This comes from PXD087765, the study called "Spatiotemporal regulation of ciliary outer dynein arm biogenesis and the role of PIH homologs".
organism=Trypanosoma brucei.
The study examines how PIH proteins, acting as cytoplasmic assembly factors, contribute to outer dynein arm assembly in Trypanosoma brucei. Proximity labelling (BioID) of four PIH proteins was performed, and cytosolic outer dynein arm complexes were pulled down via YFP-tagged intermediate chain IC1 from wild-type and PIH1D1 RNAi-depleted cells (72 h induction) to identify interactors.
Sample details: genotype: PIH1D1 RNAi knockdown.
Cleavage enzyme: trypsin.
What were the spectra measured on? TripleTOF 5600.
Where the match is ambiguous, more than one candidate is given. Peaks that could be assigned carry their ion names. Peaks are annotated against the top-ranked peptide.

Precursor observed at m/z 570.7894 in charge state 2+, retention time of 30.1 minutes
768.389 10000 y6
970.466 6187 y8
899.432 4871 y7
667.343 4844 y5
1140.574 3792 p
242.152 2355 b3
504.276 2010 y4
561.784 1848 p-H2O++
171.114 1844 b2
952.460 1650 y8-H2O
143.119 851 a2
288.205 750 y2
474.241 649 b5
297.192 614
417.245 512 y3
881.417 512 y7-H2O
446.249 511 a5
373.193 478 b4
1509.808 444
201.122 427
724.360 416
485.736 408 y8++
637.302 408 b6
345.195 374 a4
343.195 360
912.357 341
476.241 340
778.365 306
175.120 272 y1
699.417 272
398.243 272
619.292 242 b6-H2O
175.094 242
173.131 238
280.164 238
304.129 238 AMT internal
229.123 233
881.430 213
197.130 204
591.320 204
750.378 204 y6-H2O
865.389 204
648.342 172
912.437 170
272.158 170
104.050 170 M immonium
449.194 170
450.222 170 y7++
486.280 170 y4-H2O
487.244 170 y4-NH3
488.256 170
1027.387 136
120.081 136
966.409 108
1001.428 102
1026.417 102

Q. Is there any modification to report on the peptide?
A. No modifications to list.

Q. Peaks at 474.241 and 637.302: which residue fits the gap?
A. The residue matching the gap of 163.061 is tyrosine (Y), residue mass 163.063.

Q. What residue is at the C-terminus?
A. R (arginine).

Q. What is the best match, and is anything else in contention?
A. GLAMTYSELR
Confidence in the match: secure, 99%